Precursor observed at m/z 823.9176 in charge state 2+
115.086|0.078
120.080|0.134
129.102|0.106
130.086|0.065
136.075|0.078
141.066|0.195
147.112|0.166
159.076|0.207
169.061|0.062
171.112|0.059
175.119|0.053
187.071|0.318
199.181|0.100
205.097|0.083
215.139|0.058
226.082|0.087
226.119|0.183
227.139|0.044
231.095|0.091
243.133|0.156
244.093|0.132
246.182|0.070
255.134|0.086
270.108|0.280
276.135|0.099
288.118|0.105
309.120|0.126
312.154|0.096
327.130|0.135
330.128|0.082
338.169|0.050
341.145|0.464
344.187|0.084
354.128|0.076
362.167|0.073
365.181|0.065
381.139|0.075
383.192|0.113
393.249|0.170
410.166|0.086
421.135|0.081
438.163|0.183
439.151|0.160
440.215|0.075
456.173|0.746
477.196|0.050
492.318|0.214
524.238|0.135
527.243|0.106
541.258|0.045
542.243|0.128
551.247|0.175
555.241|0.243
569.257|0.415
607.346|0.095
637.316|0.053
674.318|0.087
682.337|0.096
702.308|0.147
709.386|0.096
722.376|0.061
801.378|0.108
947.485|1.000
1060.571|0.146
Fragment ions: 147.112 = y1, 246.182 = y2, 393.249 = y3, 492.318 = y4, 607.346 = y5, 722.376 = y6, 947.485 = y8, 1060.571 = y9, 187.071 = b2, 244.093 = b3, 129.102 = y1-H2O, 130.086 = y1-NH3, 169.061 = b2-H2O, 226.082 = b3-H2O, 327.130 = b4-H2O, 456.173 = b5-H2O, 569.257 = b6-H2O, 682.337 = b7-H2O, 159.076 = a2, 215.139 = int EL-CO, 226.119 = int PQ, 243.133 = int EL, 270.108 = int EGT-H2O, 288.118 = int EGT, 330.128 = int DDV, 341.145 = int PQD, 477.196 = int DDVF, 555.241 = int PQDDV, 702.308 = int PQDDVF, 120.080 = immonium F
Possible sequences: {"GEGTELIPQDDVFVK": 0.98}
Mods: none; Elemental formula: C73H115N17O26; Monoisotopic mass: 1645.8199 Da; Matched intensity: 66%; Bond coverage: 10 of 14; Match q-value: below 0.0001; Protein's organism: Priestia megaterium

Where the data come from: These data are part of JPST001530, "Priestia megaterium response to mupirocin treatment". Species sampled: Priestia megaterium NBRC 15308 = ATCC 14581. Proteomic analysis of Priestia megaterium cells on a Q Exactive mass spectrometer. Sample details: strain: NBRC 15308 (ATCC 14581). For digestion, trypsin was used. Tandem mass spectra were obtained on Q Exactive.